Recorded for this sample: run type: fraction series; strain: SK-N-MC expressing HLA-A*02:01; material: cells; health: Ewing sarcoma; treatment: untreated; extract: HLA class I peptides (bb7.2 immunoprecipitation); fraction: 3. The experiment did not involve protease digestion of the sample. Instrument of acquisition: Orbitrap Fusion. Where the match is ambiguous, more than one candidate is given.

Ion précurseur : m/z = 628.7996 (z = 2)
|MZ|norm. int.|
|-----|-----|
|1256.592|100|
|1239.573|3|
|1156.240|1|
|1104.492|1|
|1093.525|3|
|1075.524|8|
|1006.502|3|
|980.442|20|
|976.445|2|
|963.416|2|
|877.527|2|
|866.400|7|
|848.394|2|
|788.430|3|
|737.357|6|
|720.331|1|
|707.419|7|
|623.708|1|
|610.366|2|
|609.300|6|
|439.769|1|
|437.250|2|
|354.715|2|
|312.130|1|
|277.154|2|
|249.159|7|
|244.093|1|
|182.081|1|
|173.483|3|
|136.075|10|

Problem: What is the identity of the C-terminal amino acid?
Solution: Residue: tyrosine (Y).

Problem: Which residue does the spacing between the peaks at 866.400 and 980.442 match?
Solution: Spacing 114.042 -> asparagine (N), residue mass 114.043.

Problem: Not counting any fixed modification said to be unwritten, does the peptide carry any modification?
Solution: No reportable modification.

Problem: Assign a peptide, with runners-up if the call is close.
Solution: YLNEQGDRVY (prob. 0.99)

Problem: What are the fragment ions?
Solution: 182.081 y1 | 437.250 y3 | 609.300 y5 | 737.357 y6 | 866.400 y7 | 980.442 y8 | 1093.525 y9 | 277.154 b2 | 976.445 b8 | 1075.524 b9 | 720.331 y6-NH3 | 848.394 y7-H2O | 963.416 y8-NH3 | 249.159 a2 | 1256.592 precursor | 136.075 Y immonium